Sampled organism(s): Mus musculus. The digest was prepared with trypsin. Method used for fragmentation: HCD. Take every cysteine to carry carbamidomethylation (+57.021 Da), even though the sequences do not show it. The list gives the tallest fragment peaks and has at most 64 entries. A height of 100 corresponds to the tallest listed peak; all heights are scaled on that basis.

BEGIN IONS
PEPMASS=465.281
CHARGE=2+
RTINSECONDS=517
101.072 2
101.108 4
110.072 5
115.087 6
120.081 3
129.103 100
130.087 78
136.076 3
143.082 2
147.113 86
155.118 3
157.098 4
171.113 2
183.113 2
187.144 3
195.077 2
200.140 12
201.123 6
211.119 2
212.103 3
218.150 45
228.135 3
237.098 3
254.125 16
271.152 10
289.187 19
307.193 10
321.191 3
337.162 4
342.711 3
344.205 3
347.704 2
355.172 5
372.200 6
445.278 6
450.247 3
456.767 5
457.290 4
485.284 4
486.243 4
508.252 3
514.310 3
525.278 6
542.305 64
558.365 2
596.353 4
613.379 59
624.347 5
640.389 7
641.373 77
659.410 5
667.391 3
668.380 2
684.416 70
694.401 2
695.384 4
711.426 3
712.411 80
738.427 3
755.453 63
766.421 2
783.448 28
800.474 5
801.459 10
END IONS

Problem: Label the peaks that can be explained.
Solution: y1 = 147.113, y2 = 218.150, y3 = 289.187, y5 = 445.278, y6 = 558.365, y7 = 659.410, b2 = 271.152, b3 = 372.200, b4 = 485.284, b5 = 542.305, b6 = 641.373, b6^2 = 321.191, b7 = 712.411, b8 = 783.448, y1-18 = 129.103, y1-17 = 130.087, y2-18 = 200.140, y2-17 = 201.123, b2-17 = 254.125, b3-17 = 355.172, b5-17 = 525.278, b6-17 = 624.347, b7-18 = 694.401, b7-17 = 695.384, b7-18^2 = 347.704, b8-17 = 766.421, a3 = 344.205, a4 = 457.290, a5 = 514.310, a6 = 613.379, a7 = 684.416, a8 = 755.453, prec-17^2 = 456.767, int. AA-28 = 115.087, int. AA = 143.082, int. GV = 157.098, int. IG = 171.113, int. GVA = 228.135, K immonium = 101.108

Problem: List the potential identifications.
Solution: NRTIGVAAK 99%

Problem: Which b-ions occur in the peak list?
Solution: b2, b3, b4, b5, b6, b7 and b8.